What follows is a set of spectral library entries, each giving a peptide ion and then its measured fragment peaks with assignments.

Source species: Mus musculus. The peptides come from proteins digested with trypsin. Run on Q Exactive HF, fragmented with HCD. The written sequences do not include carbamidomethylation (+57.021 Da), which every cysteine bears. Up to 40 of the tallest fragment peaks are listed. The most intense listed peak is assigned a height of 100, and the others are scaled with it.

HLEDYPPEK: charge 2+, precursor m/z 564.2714
110.071 100 imm(H)
129.102 17 y_1-H2O+
130.086 19 y_1-NH3+
136.075 17 imm(Y)
138.066 6
147.113 18 y_1+
175.118 4
178.134 9
195.113 2 int PP
199.109 3 int PE-CO
206.128 3
215.139 1
223.155 49 a_2+
227.102 7 int PE
233.129 3 int YP-CO
240.132 2
251.150 43 b_2+
258.144 8 y_2-H2O+
261.123 2 int YP
276.154 2 y_2+
324.155 8 int PPE
342.167 15
358.159 5 int LED
362.181 7 b_3-H2O+
373.207 26 y_3+
380.191 3 b_3+
404.144 2
438.889 2
452.249 3 y_4-H2O+
470.192 2
470.260 52 y_4+
477.205 2 b_4-H2O+
495.219 21 b_4+
630.283 12 a_5+
633.320 14 y_5+
640.269 2 b_5-H2O+
658.281 35 b_5+
877.397 11 y_7+
990.473 7 y_8+
Chance of being right: 99%